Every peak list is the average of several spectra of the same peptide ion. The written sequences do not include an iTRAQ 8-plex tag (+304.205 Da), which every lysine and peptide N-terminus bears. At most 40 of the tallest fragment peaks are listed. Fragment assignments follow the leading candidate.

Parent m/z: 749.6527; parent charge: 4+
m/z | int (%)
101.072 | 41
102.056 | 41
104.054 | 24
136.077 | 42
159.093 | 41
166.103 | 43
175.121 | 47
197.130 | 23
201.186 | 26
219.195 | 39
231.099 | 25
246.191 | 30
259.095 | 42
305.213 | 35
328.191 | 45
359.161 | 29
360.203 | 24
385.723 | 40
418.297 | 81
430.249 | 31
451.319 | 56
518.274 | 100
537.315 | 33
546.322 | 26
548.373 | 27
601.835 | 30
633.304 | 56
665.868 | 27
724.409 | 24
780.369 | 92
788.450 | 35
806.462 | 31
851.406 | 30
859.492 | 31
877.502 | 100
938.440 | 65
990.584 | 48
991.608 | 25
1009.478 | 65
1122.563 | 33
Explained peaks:
175.121: y1 +R
360.203: y3 +GQ
518.274: y5 +SA
633.304: y6 +D
780.369: y7 +F
851.406: y8 +A
938.440: y9 +S
1009.478: y10 +A
1122.563: y11 +L
418.297: b1 +I
806.462: b5
877.502: b6 +A
990.584: b7 +L
788.450: b5-H2O
859.492: b6-H2O
231.099: int. TE
328.191: int. VID
359.161: int. TEQ
101.072: immonium Q
102.056: immonium E
305.213: whole tag
Potential peptides:
  IVDSSALTEQVVIDVLASAFDSAGQR (confidence 99%)
Modifications: only the fixed ones
Elemental formula: C123[13C]7H215N34[15N]O45
Backbone bonds with an ion: 13 of 25

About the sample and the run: Material from Escherichia coli was analysed. Fragmented using HCD.